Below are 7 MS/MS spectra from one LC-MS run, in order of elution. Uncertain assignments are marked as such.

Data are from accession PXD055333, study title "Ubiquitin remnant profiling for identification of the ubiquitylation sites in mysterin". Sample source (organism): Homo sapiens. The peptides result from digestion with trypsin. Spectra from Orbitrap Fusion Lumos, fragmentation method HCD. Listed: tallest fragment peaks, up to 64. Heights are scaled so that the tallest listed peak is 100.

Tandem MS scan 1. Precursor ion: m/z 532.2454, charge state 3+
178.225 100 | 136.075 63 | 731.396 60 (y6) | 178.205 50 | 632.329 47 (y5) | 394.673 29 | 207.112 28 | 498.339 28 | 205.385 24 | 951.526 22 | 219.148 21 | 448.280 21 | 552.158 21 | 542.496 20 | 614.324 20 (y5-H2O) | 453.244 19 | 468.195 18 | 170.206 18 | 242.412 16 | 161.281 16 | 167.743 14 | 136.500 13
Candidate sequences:
#1 NC[+57.0215]EK[+114.0429]SMVEQLDK [60%]

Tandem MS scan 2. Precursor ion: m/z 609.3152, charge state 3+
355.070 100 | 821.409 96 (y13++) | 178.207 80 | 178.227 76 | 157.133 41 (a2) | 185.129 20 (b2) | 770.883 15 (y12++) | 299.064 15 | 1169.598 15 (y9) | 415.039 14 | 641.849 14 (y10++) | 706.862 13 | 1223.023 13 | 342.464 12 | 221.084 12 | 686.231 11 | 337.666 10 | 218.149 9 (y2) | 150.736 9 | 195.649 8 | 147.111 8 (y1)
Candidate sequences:
#1 ALTEELHQK[+114.0429]VSEEAK [85%]
#2 ALTEELHQKVSEEAK[+114.0429] [5%]
Too few site-determining ions to place the modification firmly.

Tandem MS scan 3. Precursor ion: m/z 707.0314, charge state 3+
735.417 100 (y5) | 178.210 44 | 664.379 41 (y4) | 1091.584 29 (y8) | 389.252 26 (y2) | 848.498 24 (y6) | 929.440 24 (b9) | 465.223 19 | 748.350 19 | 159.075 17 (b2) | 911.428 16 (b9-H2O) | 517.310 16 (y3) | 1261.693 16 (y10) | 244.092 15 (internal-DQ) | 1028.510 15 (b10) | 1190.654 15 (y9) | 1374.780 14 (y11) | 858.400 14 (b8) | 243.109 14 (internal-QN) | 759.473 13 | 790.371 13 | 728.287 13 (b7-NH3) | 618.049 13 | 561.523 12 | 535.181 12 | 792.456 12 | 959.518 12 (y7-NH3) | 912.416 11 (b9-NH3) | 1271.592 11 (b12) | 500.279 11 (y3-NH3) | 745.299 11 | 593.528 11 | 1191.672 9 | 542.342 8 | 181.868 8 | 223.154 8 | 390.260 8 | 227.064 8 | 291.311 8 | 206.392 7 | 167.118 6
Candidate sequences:
#1 TGESQNQLAVDQIAFQK[+114.0429]K [98%]

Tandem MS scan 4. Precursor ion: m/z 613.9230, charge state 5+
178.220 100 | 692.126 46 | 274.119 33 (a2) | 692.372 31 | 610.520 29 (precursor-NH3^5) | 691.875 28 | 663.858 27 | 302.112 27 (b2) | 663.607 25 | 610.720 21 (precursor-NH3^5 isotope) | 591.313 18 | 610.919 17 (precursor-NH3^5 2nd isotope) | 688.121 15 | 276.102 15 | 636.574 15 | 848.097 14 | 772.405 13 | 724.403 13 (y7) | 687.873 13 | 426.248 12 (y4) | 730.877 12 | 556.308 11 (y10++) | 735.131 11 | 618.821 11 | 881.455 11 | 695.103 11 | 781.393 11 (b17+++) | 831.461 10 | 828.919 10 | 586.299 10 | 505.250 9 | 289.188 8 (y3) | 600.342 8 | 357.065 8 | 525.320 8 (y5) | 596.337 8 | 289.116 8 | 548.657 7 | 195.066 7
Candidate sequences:
#1 DWIKDRVEQIK[+114.0429]EYHHLHQAVHAAK [50%]
#2 DWIK[+114.0429]DRVEQIKEYHHLHQAVHAAK [35%]
Too few site-determining ions to place the modification firmly.

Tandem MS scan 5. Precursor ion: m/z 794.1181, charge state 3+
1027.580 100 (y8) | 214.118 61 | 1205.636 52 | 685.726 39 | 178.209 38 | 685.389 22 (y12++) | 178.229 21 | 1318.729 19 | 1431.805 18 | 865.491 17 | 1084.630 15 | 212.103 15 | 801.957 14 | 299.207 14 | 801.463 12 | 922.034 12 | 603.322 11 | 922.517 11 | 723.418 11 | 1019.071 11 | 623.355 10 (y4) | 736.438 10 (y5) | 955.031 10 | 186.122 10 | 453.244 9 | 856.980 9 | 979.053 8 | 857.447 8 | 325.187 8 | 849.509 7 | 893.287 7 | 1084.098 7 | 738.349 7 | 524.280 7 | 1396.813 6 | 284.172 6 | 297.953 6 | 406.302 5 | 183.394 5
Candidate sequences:
#1 KKYHILVEGDGIPPPIK[+114.0429]SFK [30%]
#2 KKYHILVEGDGIPPPIKSFK[+114.0429] [30%]
Too few site-determining ions to place the modification firmly.

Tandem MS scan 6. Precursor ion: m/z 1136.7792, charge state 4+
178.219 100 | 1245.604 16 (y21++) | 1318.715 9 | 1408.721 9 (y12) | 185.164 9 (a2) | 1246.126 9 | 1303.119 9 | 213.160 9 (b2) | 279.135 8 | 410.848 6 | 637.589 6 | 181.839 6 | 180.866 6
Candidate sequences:
#1 IVSDGEDEDDSFKDTSSINPFNTSLFQFSSVK[+114.0429]QFDASTPK [35%]
#2 IVSDGEDEDDSFK[+114.0429]DTSSINPFNTSLFQFSSVKQFDASTPK [25%]
Too few site-determining ions to place the modification firmly.

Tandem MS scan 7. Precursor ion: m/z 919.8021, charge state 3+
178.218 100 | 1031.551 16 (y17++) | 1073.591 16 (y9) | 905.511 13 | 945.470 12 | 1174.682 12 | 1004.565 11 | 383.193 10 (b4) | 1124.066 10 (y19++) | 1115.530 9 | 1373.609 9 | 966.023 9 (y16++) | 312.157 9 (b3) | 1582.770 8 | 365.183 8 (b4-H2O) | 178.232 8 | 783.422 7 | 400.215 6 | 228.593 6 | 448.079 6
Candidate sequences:
#1 [-17.0265]-QLSAQGQMTQLC[+57.0215]ELINK[+114.0429]SGELLAK [85%]